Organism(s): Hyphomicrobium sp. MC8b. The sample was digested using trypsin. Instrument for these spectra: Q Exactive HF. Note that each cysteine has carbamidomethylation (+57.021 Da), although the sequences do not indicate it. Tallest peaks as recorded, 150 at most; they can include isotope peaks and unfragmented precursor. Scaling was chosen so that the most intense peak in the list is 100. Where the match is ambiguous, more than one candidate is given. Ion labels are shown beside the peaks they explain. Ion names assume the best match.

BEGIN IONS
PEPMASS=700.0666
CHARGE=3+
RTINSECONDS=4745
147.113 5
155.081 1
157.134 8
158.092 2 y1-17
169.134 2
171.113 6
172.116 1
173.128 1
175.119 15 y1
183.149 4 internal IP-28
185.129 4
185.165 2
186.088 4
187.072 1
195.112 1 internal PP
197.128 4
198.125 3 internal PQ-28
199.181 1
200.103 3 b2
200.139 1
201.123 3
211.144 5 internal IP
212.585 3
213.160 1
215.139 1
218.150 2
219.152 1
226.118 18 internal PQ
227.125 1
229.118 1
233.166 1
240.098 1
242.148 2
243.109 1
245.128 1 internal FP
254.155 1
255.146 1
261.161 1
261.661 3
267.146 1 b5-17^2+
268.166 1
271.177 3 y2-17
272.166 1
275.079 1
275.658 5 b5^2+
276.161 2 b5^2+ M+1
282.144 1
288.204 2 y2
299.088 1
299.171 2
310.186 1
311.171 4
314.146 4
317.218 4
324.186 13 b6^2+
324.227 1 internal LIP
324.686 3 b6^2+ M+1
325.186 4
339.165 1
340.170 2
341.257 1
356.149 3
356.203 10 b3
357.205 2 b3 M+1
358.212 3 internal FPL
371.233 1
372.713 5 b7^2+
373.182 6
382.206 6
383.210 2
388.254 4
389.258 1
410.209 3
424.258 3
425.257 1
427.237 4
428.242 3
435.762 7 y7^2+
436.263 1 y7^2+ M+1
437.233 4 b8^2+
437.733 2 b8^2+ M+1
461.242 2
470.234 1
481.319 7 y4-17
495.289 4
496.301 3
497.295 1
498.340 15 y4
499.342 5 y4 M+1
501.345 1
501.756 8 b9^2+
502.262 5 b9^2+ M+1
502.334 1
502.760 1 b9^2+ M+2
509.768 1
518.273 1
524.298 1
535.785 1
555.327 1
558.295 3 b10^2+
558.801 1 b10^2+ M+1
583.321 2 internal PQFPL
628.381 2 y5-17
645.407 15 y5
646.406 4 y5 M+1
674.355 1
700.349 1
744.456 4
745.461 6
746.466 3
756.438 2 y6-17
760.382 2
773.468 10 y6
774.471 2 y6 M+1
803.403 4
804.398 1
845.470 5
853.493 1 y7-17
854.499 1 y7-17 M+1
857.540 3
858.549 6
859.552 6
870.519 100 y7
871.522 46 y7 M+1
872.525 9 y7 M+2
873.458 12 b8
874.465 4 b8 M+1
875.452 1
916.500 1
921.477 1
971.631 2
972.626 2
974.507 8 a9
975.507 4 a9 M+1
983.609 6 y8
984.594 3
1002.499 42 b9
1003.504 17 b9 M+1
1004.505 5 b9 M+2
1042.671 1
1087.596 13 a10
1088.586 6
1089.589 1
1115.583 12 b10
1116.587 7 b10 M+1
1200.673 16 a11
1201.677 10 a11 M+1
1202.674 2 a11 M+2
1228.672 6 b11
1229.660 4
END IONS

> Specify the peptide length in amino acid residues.
It has 18 residues.

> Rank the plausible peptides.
{"AQRPPPPEELIPQFPLIR": "99%"}
Apparently also in the isolation window: LGANAILGVSLAVAK/2 at m/z 698.93, with y1 147.113, b2 171.113, y2 218.150, b3 242.148, y3 317.218, y4 388.254, y8 744.456, y9 857.540